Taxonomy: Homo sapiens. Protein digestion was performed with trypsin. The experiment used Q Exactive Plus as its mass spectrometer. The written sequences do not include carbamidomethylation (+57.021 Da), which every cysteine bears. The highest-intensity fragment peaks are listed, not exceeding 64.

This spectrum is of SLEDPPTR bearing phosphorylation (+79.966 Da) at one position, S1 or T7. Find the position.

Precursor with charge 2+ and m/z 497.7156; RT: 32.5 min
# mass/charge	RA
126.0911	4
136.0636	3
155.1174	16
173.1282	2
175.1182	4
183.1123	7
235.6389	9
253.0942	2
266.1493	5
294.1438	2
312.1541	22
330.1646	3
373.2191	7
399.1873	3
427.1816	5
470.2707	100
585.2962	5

Modified at S1: S(+79.97)LEDPPTR. The modification must be on S1, not on T7, to fit y4^2 at 235.6389, y3 at 373.2191 and y4 at 470.2707.

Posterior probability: 0.99
Ion assignments: 175.1182 is y1; 373.2191 is y3; 470.2707 is y4; 235.6389 is y4^2; 585.2962 is y5; 183.1123 is b2-H3PO4; 312.1541 is b3-H3PO4; 427.1816 is b4-H3PO4; 253.0942 is a2